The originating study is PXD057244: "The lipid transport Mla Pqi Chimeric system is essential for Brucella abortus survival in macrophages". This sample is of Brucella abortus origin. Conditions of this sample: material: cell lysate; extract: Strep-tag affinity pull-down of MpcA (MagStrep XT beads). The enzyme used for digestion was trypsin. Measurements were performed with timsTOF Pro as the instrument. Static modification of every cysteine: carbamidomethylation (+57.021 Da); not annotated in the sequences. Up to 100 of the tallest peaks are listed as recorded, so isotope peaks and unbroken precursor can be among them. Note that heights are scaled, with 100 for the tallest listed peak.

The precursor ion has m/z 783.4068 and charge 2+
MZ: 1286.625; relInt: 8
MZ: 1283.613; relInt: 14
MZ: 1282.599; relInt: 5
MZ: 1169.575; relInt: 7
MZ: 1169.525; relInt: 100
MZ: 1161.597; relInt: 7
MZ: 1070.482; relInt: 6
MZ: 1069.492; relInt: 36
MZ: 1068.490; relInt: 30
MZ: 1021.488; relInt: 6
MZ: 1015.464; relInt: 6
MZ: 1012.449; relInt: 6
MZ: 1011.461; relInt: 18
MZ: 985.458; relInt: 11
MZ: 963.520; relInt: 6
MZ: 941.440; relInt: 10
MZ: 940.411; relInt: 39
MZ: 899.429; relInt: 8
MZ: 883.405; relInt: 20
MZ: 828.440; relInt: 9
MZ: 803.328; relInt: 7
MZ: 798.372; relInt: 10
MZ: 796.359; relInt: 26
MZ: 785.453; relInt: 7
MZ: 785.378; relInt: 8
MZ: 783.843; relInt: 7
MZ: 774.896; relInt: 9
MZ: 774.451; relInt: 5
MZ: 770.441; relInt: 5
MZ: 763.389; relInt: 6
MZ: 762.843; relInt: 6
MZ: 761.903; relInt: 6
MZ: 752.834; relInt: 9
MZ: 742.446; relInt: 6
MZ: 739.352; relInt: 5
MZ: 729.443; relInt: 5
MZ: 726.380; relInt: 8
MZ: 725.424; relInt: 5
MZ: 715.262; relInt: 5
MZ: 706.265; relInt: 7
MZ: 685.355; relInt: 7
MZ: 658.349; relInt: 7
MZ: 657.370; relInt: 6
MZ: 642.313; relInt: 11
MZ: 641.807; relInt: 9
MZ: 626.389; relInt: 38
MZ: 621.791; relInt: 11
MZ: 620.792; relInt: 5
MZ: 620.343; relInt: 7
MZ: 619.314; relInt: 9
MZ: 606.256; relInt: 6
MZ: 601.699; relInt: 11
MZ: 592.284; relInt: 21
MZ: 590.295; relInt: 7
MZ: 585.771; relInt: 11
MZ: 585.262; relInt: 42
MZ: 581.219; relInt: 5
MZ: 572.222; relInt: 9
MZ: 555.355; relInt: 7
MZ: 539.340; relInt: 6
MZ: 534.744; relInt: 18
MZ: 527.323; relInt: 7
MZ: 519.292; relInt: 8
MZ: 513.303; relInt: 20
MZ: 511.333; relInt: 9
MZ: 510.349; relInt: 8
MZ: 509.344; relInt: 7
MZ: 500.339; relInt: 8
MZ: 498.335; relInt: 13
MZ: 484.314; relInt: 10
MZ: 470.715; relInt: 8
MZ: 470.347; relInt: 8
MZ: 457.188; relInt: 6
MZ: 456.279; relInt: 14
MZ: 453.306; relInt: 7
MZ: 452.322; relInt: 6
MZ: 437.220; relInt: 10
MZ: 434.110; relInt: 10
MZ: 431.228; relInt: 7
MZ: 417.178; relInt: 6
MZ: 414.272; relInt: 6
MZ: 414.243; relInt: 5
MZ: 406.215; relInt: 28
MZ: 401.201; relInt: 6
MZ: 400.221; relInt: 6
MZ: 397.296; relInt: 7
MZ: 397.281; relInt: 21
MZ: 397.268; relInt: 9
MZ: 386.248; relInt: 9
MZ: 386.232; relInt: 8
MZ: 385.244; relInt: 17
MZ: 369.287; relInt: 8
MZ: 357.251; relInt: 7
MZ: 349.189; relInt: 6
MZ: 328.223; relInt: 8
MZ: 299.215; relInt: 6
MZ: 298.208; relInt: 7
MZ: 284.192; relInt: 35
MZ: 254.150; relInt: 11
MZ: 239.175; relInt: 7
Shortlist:
1. VALITGAGSGFGEGMAK | 0.99
Elemental formula: C68H112N18O22S
Bond coverage: 11 of 16
Species: Brucella abortus
Order taken from the database: V1-L3, G12-E13, M15-K17
Labelled peaks: 1169.525 (y13+) | 585.262 (y13++) | 940.411 (y10+) | 626.389 (b7+) | 1069.492 (y12+ isotope) | 284.192 (b3+) | 1068.490 (y12+) | 406.215 (y4+) | 796.359 (y8+) | 397.281 (b4+) | 592.284 (y6+) | 883.405 (y9+) | 1011.461 (y11+) | 534.744 (y12++) | 385.244 (LITG internal) | 498.335 (b5+) | 642.313 (y14++ isotope) | 386.248 (LITG internal isotope) | 641.807 (y14++) | 774.896 (parent-NH3++) | 470.715 (y10++) | 328.223 (LIT internal) | 369.287 (a4+) | 555.355 (b6+) | 742.446 (a9+) | 349.189 (y3+) | 1282.599 (y14+) | 739.352 (y7+) | 770.441 (b9+)